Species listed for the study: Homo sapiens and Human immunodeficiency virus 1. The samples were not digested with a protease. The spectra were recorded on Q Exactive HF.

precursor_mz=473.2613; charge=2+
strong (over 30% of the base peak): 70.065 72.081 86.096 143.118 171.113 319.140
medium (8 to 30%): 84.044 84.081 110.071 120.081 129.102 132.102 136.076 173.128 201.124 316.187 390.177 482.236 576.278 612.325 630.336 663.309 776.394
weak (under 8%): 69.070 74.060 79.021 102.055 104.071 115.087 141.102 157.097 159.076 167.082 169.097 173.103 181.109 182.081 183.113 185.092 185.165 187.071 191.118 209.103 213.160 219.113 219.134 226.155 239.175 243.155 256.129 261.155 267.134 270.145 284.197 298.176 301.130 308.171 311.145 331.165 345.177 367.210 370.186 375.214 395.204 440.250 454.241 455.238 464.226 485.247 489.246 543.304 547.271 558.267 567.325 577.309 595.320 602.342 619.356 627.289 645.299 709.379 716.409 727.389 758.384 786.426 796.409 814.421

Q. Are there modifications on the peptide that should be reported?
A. No, there is none to report.

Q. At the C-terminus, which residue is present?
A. It is leucine or isoleucine (L/I).

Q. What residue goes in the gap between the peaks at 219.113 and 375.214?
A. A residue mass of 156.101, that of arginine (R), matches the observed gap of 156.101.

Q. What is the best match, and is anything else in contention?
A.
- FARPASPSL - firm, 99%

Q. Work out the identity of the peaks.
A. 70.065 imm(P), 86.096 imm(L/I), 120.081 imm(F), 132.102 y1, 191.118 a2, 201.124 y2-H2O, 219.113 b2, 219.134 y2, 256.129 int PAS, 298.176 y3-H2O, 316.187 y3, 375.214 b3, 455.238 b4-NH3, 543.304 b5, 602.342 a6, 612.325 b6-H2O, 630.336 b6, 709.379 b7-H2O, 727.389 b7, 786.426 a8, 796.409 b8-H2O, 814.421 b8
Likely also present: AVISSVAHY, 2+, precursor 473.75. Ions: 171.113 b2, 182.081 y1, 284.197 b3, 319.140 y2, 390.177 y3, 489.246 y4, 576.278 y5, 663.309 y6, 776.394 y7